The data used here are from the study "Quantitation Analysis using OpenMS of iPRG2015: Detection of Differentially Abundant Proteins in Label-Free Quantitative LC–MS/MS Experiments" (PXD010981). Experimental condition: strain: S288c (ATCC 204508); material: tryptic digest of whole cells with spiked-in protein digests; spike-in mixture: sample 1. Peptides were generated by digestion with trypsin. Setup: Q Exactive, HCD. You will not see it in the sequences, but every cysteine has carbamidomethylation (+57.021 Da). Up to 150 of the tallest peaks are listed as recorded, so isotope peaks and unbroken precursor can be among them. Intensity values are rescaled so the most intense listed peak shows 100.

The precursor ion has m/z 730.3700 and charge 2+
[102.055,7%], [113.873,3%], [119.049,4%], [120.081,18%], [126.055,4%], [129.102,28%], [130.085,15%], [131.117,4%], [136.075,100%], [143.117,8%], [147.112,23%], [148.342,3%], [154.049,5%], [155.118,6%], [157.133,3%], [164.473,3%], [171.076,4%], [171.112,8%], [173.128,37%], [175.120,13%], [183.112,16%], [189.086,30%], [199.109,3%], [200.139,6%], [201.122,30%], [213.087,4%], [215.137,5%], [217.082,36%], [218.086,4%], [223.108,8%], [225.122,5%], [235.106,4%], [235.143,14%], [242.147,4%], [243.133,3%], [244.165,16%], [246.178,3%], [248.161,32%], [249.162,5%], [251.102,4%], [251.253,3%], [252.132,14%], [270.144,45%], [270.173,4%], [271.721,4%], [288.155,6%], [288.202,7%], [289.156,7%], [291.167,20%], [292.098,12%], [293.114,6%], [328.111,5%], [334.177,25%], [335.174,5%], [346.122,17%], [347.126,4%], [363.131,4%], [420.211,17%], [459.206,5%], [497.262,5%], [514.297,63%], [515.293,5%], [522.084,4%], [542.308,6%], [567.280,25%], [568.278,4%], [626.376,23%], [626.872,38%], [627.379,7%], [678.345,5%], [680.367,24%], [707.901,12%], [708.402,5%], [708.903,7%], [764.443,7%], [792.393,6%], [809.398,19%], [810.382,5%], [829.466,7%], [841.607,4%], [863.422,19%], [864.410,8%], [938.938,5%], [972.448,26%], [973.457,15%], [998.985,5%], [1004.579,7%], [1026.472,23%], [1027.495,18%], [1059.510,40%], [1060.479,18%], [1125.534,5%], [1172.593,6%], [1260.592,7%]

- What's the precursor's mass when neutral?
  Taking the proton mass 1.00728 off the m/z and then multiplying by 2 gives 1458.725 Da.

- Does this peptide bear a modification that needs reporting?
  No.

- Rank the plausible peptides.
  1. LSSLSYEIFEGSK (firm)

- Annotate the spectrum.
  y1 +K 147.112
y3 +GS 291.167
y4 +E 420.211
y5 +F 567.280
y6 +I 680.367
y7 +E 809.398
y8 +Y 972.448
y9 +S 1059.510
y10 +L 1172.593
b2 +LS 201.122
b3 +S 288.155
y1-18 129.102
y1-17 130.085
y7-17 792.393
b2-18 183.112
b3-18 270.144
a2 173.128
internal-EI-28 215.137
internal-SY-28 223.108
internal-EI-18 225.122
internal-EI 243.133
internal-SY 251.102
internal-YE 293.114
immonium E 102.055
immonium F 120.081
immonium Y 136.075
y8 iso1 973.457

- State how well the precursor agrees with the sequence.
  Calculated m/z: 730.3694; error: +0.8 ppm.

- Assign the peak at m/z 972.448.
  You are looking at y8 at m/z 972.448, which corresponds to the last 8 residues (YEIFEGSK), charge 1+.